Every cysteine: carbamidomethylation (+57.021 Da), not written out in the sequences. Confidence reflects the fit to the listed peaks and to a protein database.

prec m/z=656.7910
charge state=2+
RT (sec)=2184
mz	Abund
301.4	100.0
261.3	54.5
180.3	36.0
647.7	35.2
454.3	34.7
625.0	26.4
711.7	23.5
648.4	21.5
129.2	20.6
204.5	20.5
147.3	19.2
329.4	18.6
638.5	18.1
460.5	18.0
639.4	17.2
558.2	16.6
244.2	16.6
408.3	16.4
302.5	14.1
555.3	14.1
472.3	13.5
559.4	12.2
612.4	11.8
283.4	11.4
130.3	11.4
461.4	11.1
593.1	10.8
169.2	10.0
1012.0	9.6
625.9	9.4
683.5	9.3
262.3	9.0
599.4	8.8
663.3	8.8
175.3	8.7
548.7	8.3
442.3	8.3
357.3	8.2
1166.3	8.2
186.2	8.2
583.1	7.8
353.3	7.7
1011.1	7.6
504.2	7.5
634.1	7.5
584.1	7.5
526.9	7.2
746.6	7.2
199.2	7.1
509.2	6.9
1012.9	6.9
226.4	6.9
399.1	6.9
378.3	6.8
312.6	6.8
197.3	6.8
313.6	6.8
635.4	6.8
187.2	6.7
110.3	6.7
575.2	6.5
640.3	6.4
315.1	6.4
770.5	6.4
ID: ENGPALEEGDPGQ, about even, 60%; alternatively KGFQEDAEM(+15.99)NK, less likely, 15%; alternatively another sequence or form, less likely, 25%
Explained peaks (best match): 301.4 y3+ or b3+, 647.7 p-H2O++, 711.7 b7+, 129.2 y1-H2O+, 204.5 y2+, 147.3 y1+, 244.2 b2+, 283.4 b3-H2O+ or y3-H2O+, 226.4 b2-H2O+

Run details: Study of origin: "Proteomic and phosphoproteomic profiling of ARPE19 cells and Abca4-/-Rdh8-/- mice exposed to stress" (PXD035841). The study's record names Homo sapiens and Mus musculus. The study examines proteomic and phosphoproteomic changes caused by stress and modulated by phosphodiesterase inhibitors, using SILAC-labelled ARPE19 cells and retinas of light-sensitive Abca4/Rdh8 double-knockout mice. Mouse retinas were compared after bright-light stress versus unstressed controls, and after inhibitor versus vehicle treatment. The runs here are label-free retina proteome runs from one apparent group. Recorded for this sample: genotype: Abca4-/-Rdh8-/- double knockout; material: retina. The digesting enzyme was trypsin. Acquisition details: instrument Orbitrap Fusion Lumos, fragmentation HCD. Fragment masses are of low resolution, good to about 0.5 m/z.